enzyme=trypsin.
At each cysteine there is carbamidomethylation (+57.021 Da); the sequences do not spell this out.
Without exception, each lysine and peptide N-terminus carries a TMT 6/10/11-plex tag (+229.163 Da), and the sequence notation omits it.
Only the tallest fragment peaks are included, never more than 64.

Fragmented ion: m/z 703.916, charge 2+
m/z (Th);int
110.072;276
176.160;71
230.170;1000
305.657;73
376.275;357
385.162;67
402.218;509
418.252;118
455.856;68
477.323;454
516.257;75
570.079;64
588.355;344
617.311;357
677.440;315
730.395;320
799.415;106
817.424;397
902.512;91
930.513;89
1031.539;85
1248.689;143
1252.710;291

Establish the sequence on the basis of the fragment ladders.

The precursor's neutral mass is 1405.817 Da, given m/z 703.916 and charge 2+.

y ions in order from the C-terminus, measured from water plus a proton (19.018):
y1 376.275: +357.257 = K(+229.16)
y2 477.323: +101.048 = T
y4 677.440: +200.117 = a gap that could be L/I + S, or T + V
What is left from the last y ion to MH+: 729.38 = a gap of unknown composition

From the N-terminus, the b series, with one proton (1.007) as its origin:
b2 402.218: +401.211 = a gap that could be D + G, after taking off the terminal +229.16
b3 516.257: +114.039 = N
b4 617.311: +101.054 = T
b5 730.395: +113.084 = L/I
b6 817.424: +87.029 = S
b7 930.513: +113.089 = L/I
From the last b ion up to MH+ less water: 458.30 = a gap that could be K(+229.16) + T

Reading, N- to C-terminus: [gap 401.211]NTLSLTK (unresolved stretches are given as masses). I and L are not distinguished.

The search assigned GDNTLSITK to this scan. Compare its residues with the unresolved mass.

(tmt)-GD accounts for the 401.211 gap (calc. 401.211).
Whole peptide: calculated 1405.818 Da, measured 1405.817.

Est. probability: 99%
Marked peaks: 230.170 = tag ion, 402.218 = b2, 477.323 = y2, 817.424 = b6, 376.275 = y1, 617.311 = b4, 730.395 = b5, 677.440 = y4, 799.415 = b6-H2O, 902.512 = a7, 930.513 = b7, 1031.539 = b8, 516.257 = b3